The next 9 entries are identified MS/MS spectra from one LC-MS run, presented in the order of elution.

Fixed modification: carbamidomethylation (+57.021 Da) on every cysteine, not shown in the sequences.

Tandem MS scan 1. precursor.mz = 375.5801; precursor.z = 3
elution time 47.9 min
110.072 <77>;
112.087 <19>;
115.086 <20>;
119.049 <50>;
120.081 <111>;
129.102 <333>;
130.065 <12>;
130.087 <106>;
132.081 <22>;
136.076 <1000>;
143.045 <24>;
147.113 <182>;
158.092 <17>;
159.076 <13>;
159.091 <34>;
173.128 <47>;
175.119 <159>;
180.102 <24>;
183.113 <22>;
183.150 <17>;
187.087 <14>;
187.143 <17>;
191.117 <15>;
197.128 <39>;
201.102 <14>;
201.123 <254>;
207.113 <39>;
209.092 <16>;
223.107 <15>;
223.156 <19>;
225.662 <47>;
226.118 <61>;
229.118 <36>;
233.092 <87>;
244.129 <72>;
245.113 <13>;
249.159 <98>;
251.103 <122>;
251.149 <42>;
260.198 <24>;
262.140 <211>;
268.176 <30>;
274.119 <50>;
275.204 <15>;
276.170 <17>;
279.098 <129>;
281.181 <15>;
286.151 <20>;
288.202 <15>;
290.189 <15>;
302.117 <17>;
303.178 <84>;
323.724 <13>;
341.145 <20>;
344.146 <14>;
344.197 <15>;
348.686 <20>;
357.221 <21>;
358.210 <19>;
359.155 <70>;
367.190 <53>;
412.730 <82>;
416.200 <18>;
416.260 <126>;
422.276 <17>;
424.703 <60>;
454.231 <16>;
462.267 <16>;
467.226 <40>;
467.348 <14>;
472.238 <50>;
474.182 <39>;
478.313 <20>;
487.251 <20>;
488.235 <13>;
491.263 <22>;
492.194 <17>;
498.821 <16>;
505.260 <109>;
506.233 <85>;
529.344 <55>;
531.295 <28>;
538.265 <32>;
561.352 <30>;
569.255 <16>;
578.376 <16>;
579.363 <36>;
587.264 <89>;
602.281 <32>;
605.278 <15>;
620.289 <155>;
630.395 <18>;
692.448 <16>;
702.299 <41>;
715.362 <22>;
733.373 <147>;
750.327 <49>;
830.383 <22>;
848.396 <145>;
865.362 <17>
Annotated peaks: 112.087 R-NH3 immonium; 158.092 y1-NH3; 175.119 y1; 268.176 b2-NH3; 286.151 y2-NH3; 290.189 b5-NH3++; 303.178 y2; 416.260 y3; 478.313 b4-NH3; 498.821 y8++; 529.344 y4; 578.376 b5-H2O; 579.363 b5-NH3; 630.395 y5; 692.448 b6-NH3
Assignment: KRPLTLLQR
Est. probability: 90%
Competing matches: none
Species: Mus musculus
Probable second peptide in the scan: HLTDAYFKK, 3+, precursor 374.87. Ions: 147.113 y1; 251.149 b2; 422.276 y3; 467.226 b4; 538.265 b5; 848.396 b7

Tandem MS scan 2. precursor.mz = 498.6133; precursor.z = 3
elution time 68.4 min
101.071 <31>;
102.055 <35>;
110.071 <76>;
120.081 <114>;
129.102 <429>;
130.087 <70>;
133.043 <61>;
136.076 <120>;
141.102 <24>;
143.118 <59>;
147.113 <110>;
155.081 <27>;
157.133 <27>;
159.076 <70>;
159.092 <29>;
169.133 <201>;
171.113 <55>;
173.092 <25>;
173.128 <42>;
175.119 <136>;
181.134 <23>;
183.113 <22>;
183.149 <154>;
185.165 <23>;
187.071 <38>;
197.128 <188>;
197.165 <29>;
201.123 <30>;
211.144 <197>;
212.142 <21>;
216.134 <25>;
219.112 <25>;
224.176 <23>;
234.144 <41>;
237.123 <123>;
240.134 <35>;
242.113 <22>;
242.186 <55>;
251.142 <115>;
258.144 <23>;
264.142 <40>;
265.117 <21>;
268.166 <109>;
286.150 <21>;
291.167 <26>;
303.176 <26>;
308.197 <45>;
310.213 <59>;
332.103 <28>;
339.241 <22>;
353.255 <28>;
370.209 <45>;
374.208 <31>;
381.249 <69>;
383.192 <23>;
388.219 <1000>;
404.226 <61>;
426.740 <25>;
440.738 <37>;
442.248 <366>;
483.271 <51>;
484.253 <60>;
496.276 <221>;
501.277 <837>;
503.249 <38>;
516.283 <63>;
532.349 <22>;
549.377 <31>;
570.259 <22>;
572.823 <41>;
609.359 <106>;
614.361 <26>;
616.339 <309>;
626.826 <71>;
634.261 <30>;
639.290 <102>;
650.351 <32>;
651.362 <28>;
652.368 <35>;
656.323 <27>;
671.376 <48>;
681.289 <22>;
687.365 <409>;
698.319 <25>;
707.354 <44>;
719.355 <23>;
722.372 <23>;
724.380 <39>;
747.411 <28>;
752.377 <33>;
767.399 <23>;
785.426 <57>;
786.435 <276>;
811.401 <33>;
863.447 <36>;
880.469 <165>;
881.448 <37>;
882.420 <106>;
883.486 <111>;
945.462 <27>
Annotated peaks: 101.071 Q immonium; 133.043 C(cam) immonium; 175.119 y1; 224.176 b2-H2O; 242.186 b2; 251.142 y4++; 268.166 internal GLP; 286.150 y2-NH3; 303.176 y2; 308.197 internal LPP; 332.103 internal CNG; 339.241 b3; 404.226 y3; 440.738 b8++; 483.271 y4-H2O; 484.253 y4-NH3; 501.277 y4; 532.349 b5-NH3; 549.377 b5; 614.361 y5; 626.826 y11++; 639.290 internal PPICNG; 671.376 y6; 747.411 p++; 785.426 y7; 863.447 b8-NH3; 880.469 b8; 945.462 y8
Assignment: KLPPICNGLPTQR
Est. probability: 99%
Competing matches: none
Species: Mus musculus
Probable second peptide in the scan: LPVALDPGSK, 2+, precursor 498.79. Ions: 147.113 y1; 211.144 b2; 234.144 y2; 291.167 y3; 310.213 b3; 381.249 b4; 388.219 y4; 503.249 y5; 609.359 b6; 687.365 y7; 786.435 y8; 883.486 y9

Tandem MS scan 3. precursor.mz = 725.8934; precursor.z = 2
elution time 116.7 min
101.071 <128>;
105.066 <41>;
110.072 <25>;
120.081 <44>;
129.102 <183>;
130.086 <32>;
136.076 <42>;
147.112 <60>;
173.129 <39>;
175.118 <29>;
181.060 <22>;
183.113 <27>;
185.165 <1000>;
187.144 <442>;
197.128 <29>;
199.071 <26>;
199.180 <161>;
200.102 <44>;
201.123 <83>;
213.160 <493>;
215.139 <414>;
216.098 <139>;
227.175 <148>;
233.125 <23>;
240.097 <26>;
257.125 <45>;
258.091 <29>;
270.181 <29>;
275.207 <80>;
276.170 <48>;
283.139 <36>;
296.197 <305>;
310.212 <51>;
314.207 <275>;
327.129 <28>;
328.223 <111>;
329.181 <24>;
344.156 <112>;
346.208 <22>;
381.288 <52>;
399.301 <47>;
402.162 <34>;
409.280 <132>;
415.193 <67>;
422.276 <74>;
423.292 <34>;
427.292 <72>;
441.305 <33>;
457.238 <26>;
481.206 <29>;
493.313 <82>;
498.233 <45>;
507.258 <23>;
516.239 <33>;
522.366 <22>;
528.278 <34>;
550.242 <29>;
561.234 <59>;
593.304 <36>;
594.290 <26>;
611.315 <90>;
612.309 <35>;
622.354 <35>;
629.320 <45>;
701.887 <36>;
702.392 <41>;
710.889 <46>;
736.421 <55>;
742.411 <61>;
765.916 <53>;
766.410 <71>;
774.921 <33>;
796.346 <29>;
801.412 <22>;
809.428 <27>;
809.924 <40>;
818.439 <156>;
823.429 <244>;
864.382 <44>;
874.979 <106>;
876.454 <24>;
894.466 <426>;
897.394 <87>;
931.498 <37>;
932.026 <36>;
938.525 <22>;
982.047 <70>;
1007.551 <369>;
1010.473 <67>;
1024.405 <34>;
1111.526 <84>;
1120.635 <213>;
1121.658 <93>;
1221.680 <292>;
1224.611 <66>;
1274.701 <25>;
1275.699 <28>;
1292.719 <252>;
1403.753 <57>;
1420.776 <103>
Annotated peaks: 120.081 F immonium; 175.118 y1; 199.180 a2; 227.175 b2; 423.292 b4-H2O; 441.305 b4; 796.346 y6; 897.394 y7; 1010.473 y8; 1111.526 y9; 1224.611 y10
Assignment: LLLTLTEEEFSR
Est. probability: 90%
Competing matches: none
Species: Mus musculus
Probable second peptide in the scan: LVTLISQQATLLASNEAFKK, 3+, precursor 725.75. Ions: 147.112 y1; 213.160 b2; 275.207 y2; 314.207 b3; 422.276 y3; 427.292 b4; 493.313 y4; 622.354 y5; 823.429 y7; 894.466 y8; 1007.551 y9; 1120.635 y10; 1221.680 y11; 1292.719 y12; 1420.776 y13

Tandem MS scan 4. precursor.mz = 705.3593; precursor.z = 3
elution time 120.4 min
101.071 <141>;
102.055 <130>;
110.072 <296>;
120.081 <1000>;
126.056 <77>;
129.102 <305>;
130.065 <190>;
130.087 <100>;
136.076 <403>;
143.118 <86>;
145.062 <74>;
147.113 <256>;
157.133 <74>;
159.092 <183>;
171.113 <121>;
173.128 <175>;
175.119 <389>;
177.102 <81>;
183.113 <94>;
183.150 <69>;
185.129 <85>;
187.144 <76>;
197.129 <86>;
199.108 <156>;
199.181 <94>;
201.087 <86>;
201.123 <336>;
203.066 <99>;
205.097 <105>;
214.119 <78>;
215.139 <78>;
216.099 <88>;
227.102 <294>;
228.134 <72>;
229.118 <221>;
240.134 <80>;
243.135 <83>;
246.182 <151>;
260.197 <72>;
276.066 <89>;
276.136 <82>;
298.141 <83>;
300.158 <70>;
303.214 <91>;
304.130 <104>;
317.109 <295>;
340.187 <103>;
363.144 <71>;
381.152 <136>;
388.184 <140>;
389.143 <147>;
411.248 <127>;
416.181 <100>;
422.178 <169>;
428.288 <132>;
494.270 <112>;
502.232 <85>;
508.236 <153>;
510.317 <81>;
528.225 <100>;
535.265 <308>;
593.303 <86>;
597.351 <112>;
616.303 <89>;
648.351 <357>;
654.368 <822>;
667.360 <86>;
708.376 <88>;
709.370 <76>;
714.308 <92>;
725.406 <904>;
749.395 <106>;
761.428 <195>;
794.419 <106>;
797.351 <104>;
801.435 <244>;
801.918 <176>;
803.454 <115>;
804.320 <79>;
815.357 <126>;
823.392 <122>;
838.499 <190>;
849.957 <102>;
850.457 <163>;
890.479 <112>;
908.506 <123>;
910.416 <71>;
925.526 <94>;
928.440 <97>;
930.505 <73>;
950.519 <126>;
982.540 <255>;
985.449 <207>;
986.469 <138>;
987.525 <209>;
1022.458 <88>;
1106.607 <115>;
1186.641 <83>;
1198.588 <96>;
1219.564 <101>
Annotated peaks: 102.055 E immonium; 110.072 H immonium; 120.081 F immonium; 159.092 W immonium; 175.119 y1; 216.099 a2; 363.144 b3-H2O; 381.152 b3; 411.248 y3; 510.317 y4; 528.225 b4; 597.351 y5; 654.368 y6; 708.376 y7-NH3; 714.308 b5; 725.406 y7; 797.351 b6-H2O; 815.357 b6; 838.499 y8; 908.506 y9-NH3; 910.416 b7-H2O; 925.526 y9; 928.440 b7; 982.540 y10; 985.449 b8; 1186.641 y12
Assignment: NEHFWTLGFGSLAGSVHVR
Est. probability: 99%
Competing matches: none
Species: Mus musculus

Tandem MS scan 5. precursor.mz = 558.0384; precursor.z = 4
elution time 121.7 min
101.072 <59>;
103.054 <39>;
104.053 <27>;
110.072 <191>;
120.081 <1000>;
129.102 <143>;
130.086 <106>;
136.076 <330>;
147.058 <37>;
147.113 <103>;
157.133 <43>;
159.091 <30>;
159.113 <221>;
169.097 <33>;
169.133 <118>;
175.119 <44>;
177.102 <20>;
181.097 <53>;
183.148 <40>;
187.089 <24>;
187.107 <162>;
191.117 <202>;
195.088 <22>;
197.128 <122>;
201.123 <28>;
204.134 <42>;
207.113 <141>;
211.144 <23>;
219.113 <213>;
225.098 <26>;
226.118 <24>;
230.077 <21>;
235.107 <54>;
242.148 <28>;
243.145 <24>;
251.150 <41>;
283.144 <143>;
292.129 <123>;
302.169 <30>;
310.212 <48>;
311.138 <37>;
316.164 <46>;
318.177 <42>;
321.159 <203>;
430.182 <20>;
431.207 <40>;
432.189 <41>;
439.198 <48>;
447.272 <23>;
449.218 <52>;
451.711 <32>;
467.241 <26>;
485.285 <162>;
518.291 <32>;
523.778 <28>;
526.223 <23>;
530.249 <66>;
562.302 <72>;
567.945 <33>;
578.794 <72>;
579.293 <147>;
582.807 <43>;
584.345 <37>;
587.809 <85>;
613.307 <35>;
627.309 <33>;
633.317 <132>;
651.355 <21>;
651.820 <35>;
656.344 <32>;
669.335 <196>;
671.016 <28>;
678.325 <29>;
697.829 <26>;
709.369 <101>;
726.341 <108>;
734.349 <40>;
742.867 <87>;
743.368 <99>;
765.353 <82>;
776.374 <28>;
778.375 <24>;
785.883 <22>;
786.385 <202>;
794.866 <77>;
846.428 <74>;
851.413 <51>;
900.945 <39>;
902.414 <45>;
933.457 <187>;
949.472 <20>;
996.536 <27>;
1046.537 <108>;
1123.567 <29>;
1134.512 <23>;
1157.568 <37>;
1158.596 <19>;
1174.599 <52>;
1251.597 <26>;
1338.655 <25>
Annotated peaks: 104.053 M immonium; 110.072 H immonium; 120.081 F immonium; 129.102 y1-H2O; 130.086 y1-NH3; 147.113 y1; 187.107 y2-NH3; 191.117 a2; 204.134 y2; 219.113 b2; 310.212 internal LPV; 318.177 y3; 447.272 internal PVLH; 451.711 y8++; 518.291 y5; 530.249 y14+++; 567.945 y15+++; 633.317 y17+++; 671.016 y18+++; 678.325 y6; 697.829 y12++; 726.341 y13++; 765.353 y7; 794.866 y14++; 851.413 y15++; 900.945 y16++; 902.414 y8; 949.472 y17++; 1134.512 y10
Assignment: FALPVLHGFITMHSCSINGK
Est. probability: 99%
Competing matches: none
Species: Mus musculus

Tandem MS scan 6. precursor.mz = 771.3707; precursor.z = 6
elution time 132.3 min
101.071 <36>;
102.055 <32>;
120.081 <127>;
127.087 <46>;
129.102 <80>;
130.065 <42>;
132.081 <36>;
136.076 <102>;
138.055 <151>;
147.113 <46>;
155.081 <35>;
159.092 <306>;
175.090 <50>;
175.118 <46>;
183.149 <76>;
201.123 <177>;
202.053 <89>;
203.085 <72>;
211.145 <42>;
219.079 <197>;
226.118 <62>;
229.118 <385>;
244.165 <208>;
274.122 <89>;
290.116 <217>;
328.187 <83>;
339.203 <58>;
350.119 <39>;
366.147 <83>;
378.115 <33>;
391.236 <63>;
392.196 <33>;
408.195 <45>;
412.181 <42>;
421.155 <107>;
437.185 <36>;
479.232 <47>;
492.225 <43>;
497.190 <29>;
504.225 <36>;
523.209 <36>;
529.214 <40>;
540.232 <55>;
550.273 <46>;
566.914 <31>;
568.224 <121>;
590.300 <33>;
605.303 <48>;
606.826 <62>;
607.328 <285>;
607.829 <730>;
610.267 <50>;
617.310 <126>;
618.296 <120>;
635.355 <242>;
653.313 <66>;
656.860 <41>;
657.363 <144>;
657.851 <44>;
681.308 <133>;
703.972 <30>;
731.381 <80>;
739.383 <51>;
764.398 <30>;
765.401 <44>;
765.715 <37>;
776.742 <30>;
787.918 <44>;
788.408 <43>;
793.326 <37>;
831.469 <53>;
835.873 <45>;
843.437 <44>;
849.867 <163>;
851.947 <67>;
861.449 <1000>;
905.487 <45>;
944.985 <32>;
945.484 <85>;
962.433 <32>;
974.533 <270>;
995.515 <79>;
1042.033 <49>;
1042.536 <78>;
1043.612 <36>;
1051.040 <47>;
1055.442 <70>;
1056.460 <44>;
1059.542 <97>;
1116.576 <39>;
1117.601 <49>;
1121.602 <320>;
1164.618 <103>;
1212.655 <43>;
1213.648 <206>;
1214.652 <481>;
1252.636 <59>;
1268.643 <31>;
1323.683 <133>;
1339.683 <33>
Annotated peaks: 101.071 Q immonium; 102.055 E immonium; 120.081 F immonium; 136.076 Y immonium; 159.092 W immonium; 175.118 y1; 529.214 b15+++; 566.914 b16+++; 657.851 y11++; 703.972 b20+++; 731.381 y12++; 776.742 y19+++; 787.918 y13++; 793.326 b15++; 843.437 y14-NH3++; 849.867 b16++; 851.947 y14++; 944.985 y15++; 962.433 b18++; 995.515 y16++; 1051.040 y17-NH3++; 1055.442 b20++; 1059.542 y17++; 1164.618 y19++
Assignment: KEDAGHYQCGAHSSGLPQEGWPIQTWQLFVNEESTIPNRR
Est. probability: 90%
Competing matches: none
Species: Mus musculus
Probable second peptide in the scan: AM(ox)AMFLPEPFFPK, 2+, precursor 771.38. Ions: 147.113 y1; 219.079 b2; 244.165 y2; 290.116 b3; 391.236 y3; 421.155 b4; 568.224 b5; 635.355 y5; 681.308 b6; 764.398 y6; 861.449 y7; 974.533 y8; 1121.602 y9; 1252.636 y10; 1323.683 y11

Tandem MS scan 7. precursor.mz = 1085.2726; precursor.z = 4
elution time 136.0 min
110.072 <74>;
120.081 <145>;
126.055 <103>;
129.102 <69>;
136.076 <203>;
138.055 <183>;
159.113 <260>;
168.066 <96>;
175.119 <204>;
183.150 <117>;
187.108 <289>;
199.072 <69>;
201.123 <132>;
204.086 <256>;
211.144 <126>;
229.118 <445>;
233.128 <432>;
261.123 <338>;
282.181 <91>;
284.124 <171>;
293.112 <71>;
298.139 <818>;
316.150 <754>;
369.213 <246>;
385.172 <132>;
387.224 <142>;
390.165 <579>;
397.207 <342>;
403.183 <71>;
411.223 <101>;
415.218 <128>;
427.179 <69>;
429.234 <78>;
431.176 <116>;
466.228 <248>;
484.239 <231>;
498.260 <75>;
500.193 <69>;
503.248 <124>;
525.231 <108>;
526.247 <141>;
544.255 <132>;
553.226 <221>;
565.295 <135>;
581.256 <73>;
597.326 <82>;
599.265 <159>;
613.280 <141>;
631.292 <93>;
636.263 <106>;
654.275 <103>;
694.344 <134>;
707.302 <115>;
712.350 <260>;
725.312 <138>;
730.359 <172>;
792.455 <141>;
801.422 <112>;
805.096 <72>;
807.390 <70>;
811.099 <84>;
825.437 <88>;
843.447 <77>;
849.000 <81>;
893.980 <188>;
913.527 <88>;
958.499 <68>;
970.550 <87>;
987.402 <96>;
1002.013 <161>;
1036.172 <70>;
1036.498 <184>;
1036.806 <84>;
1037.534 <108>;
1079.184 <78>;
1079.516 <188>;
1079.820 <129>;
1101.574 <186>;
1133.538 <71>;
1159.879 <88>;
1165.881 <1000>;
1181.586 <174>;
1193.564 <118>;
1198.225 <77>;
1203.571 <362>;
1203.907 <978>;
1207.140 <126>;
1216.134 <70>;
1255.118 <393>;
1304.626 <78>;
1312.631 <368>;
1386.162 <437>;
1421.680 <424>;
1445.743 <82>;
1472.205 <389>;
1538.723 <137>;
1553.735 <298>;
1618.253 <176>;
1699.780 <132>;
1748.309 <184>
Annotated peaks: 120.081 F immonium; 136.076 Y immonium; 159.113 internal SV-CO; 175.119 y1; 183.150 internal LP-CO; 187.108 internal SV; 201.123 a2; 211.144 internal LP; 229.118 b2; 233.128 internal PY-CO; 261.123 internal PY; 293.112 internal YE; 298.139 b3-H2O; 316.150 b3; 387.224 a4; 390.165 internal PYE; 397.207 b4-H2O; 403.183 internal SVES; 415.218 b4; 429.234 internal ESVL; 431.176 internal DSVE; 503.248 internal LPYE; 526.247 b5-H2O; 544.255 b5; 553.226 internal PYEY; 613.280 b6-H2O; 631.292 b6; 654.275 internal PYEYT; 712.350 b7-H2O; 725.312 internal PYEYTA; 730.359 b7; 801.422 y14++; 825.437 b8-H2O; 843.447 b8; 893.980 y16++; 958.499 y17++; 1002.013 y18++; 1036.172 y27+++; 1036.498 y27+++ iso1; 1037.534 y19++; 1079.184 y28+++; 1079.516 y28+++ iso1; 1101.574 y20++; 1133.538 y29+++; 1165.881 y30+++; 1181.586 y21++; 1203.571 y31+++; 1203.907 y31+++ iso1; 1255.118 y22++; 1312.631 y23++; 1386.162 y24++; 1421.680 y25++; 1445.743 y13; 1472.205 y26++; 1553.735 y27++; 1618.253 y28++; 1699.780 y29++; 1748.309 y30++
Assignment: LDSVESVLPYEYTAFDFCQASEGKRPSENLGQVLFGER
Est. probability: 99%
Competing matches: none
Species: Mus musculus

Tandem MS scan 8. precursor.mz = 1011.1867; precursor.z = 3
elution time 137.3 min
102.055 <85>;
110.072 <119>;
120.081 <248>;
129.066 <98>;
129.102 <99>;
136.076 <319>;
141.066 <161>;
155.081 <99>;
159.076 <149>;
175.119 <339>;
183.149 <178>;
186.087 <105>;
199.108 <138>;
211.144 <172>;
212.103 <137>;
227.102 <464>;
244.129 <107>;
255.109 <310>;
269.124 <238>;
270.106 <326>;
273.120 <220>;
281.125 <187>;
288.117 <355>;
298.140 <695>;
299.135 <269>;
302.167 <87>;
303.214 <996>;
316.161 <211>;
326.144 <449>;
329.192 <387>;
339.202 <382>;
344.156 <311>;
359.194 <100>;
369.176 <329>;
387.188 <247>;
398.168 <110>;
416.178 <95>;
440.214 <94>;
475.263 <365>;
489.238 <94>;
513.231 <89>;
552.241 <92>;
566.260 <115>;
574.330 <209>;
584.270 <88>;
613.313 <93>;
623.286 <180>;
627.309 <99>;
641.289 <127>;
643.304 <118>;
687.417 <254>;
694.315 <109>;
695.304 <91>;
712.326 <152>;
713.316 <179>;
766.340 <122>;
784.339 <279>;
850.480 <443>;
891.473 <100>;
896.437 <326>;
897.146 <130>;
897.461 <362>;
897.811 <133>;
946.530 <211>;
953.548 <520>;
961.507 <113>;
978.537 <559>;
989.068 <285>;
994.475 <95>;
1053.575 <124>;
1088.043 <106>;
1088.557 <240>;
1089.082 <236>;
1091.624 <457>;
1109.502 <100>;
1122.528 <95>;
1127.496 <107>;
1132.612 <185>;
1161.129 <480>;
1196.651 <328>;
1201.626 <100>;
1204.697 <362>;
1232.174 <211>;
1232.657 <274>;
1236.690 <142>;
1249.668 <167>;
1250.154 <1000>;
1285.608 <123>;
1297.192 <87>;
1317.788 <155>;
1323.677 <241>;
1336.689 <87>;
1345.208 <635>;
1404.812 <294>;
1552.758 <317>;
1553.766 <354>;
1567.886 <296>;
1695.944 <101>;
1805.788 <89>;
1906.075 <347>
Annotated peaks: 102.055 E immonium; 110.072 H immonium; 120.081 F immonium; 141.066 b2-H2O; 159.076 b2; 175.119 y1; 270.106 b3-H2O; 288.117 b3; 329.192 y3; 359.194 a4; 369.176 b4-H2O; 387.188 b4; 440.214 y8-NH3++; 613.313 y5; 643.304 y11++; 896.437 y8; 1088.043 y20++; 1201.626 b23-NH3++; 1249.668 y23++; 1285.608 y11; 1552.758 y14; 1553.766 y14 iso1
Assignment: GTEVFPLIGSILHDPAVFQNPGEFHPGR
Est. probability: 90%
Competing matches: none
Species: Mus musculus

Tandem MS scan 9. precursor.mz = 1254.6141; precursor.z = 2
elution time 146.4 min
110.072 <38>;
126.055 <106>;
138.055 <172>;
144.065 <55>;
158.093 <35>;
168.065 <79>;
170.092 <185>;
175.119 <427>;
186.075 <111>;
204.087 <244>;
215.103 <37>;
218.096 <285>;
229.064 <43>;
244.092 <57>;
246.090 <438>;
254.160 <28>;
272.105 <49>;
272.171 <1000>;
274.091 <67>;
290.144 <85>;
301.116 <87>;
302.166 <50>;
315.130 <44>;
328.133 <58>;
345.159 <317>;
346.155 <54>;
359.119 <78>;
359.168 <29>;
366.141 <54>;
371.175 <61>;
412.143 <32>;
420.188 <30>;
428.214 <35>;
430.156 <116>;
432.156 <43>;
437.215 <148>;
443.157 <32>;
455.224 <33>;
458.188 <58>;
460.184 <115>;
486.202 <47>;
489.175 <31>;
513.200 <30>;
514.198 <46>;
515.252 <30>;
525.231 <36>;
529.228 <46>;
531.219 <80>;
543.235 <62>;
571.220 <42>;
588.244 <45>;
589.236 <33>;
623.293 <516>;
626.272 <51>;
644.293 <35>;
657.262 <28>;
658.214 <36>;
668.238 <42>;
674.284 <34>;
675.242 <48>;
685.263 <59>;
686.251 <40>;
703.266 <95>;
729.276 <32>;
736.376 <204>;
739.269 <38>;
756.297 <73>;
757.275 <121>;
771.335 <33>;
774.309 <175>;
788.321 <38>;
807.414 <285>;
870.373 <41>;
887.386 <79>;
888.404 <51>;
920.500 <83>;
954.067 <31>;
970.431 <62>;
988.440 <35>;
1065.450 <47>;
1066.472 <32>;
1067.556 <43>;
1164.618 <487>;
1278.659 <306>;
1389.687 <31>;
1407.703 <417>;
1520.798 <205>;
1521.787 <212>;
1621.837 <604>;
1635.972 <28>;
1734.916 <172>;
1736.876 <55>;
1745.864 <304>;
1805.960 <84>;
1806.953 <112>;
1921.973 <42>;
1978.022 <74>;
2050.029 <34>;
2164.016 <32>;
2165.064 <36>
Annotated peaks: 158.093 y1-NH3; 175.119 y1; 215.103 internal VD; 218.096 a2; 229.064 b2-NH3; 244.092 internal EN; 246.090 b2; 290.144 y2; 315.130 internal AGDA; 328.133 b3-NH3; 345.159 b3; 359.119 internal DAGD; 359.168 internal NPF; 420.188 y3-NH3; 437.215 y3; 443.157 b4-NH3; 460.184 b4; 514.198 b5-NH3; 531.219 b5; 571.220 b6-NH3; 588.244 b6; 623.293 y4; 685.263 b7-H2O; 686.251 b7-NH3; 703.266 b7; 736.376 y5; 756.297 b8-H2O; 757.275 b8-NH3; 774.309 b8; 807.414 y6; 870.373 b9-NH3; 887.386 b9; 920.500 y7; 970.431 b10-H2O; 988.440 b10; 1067.556 y8; 1164.618 y9; 1278.659 y10; 1389.687 y11-H2O; 1407.703 y11; 1520.798 y12; 1621.837 y13; 1734.916 y14; 1805.960 y15; 1806.953 y15 iso1; 1978.022 y17
Assignment: NMVDAGDAITIENPFLAIWFDR
Est. probability: 99%
Competing matches: none
Species: Mus musculus

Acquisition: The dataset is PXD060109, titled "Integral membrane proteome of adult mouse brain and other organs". The sample was obtained from Mus musculus. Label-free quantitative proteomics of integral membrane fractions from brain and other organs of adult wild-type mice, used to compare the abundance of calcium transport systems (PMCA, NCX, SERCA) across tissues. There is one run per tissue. Sample conditions: genotype: wild type; material: intestine; extract: integral membrane fraction (carbonate-extracted); time: adult. Enzymatic digestion was performed using trypsin.